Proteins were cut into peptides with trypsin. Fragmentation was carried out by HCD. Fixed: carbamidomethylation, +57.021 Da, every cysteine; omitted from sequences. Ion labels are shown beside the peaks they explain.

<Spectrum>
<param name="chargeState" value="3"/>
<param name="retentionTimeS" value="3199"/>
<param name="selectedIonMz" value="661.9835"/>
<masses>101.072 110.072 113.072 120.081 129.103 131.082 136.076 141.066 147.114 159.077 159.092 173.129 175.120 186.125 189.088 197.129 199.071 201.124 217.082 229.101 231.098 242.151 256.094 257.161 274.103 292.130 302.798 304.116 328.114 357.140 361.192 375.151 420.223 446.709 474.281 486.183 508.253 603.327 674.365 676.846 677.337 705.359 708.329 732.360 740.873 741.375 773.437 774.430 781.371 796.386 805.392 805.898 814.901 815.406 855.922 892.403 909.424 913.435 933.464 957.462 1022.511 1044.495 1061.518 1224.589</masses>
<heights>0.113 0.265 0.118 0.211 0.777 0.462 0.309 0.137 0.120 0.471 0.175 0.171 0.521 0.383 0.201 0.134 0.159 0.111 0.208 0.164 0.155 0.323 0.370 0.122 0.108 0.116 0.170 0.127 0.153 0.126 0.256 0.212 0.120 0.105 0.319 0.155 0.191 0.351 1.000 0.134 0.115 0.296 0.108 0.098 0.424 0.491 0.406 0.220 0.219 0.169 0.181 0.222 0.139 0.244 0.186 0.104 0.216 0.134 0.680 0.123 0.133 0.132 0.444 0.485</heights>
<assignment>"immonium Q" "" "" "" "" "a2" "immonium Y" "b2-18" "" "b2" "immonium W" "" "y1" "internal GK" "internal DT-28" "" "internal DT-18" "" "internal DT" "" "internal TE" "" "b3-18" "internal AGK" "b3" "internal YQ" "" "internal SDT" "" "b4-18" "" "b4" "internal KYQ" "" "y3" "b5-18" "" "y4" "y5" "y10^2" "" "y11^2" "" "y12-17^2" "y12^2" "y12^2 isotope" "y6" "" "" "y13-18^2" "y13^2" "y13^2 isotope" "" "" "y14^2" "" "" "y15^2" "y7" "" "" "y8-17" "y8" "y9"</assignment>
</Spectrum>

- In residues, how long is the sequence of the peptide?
  Length: 17 residues.

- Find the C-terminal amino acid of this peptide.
  R, arginine.

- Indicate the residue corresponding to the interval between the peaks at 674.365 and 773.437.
  The step is 99.072; valine (V) has residue mass 99.068 and matches it.

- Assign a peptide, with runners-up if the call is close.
  ASDTEAGKYQCVAELWR
Certainty: 0.99

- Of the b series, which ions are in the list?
  b2, b3 and b4.

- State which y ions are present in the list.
  y1, y3, y4, y5, y6, y7, y8, y9, y10, y11, y12, y13, y14 and y15.

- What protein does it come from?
  Immunoglobulin superfamily member 3 (Igsf3, Q6ZQA6, Mus musculus), residues 635 to 651; it is shared, with other genes numbering 1.

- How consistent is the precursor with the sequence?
  The m/z should be 661.9792 in theory, so the error is +6.6 ppm.